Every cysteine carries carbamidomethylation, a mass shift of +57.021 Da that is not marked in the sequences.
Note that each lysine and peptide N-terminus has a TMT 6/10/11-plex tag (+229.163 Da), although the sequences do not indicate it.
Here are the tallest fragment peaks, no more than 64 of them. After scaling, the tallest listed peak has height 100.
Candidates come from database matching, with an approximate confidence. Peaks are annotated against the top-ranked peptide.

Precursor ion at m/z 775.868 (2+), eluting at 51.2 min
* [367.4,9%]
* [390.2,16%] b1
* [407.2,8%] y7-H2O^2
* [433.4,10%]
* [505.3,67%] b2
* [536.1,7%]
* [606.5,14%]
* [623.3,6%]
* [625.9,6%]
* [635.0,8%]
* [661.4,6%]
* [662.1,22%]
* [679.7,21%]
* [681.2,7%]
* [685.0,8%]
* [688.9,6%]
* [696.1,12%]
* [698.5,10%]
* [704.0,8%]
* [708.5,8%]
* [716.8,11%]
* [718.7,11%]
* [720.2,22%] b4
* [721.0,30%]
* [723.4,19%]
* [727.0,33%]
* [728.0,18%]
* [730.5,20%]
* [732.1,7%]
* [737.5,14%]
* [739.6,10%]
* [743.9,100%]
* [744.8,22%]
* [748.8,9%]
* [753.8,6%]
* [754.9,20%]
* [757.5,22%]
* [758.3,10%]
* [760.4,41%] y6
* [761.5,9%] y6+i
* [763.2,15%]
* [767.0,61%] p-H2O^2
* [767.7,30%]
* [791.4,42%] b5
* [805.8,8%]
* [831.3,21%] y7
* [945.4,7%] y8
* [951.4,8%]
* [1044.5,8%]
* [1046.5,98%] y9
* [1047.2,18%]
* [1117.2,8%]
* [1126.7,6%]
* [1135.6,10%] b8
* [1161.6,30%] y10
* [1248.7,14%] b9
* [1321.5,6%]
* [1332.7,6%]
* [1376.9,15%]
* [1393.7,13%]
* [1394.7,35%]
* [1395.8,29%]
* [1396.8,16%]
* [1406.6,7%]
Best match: CDTNAPSCLQR
Posterior probability: 99%
Modified residues: only the fixed ones | Chemical formula: C58[13C]4H104N19[15N]O22S2 | Backbone bonds with an ion: 7 of 10 | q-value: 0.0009 | Precursor neutral mass: 1549.721 Da

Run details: Organism: Paratrimastix pyriformis. The peptides result from digestion with trypsin. For these measurements the instrument was Orbitrap Fusion and fragmentation was done by CID. Low-resolution MS/MS; allow 0.5 m/z on fragment masses.